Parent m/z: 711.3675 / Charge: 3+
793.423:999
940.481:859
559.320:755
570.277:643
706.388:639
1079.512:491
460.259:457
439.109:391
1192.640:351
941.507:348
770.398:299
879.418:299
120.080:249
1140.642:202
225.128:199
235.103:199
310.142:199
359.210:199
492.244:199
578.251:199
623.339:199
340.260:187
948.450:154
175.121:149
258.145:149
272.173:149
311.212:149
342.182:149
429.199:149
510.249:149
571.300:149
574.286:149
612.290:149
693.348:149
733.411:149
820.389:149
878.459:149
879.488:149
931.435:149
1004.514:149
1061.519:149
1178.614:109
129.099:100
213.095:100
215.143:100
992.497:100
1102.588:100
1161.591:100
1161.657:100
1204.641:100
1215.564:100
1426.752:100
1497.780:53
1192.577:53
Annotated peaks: 120.080 is immonium F, 175.121 is y1, 272.173 is y2, 310.142 is internal PPD, 342.182 is y3-NH3, 359.210 is y3, 460.259 is y4, 559.320 is y5, 570.277 is b4, 623.339 is internal PPDLSL, 706.388 is y6, 793.423 is y7, 878.459 is b15-H2O²⁺, 879.418 is b7, 940.481 is y8, 992.497 is b8, 1061.519 is b9-H2O, 1079.512 is b9
Interpretation: KFYMPPDLSLFSFVTSPR
Estimated confidence: 99%
Molecular formula: C102H150N22O26S
Theoretical neutral mass: 2131.0812 Da
Precursor error: -0.3 ppm
Intensity explained: 54%
Organism: Sus scrofa

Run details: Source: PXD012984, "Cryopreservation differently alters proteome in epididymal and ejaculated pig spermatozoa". The sample derives from Sus scrofa domesticus. Sample conditions: material: spermatozoa. Enzymatic digestion was performed using trypsin. Instrument | TripleTOF 5600.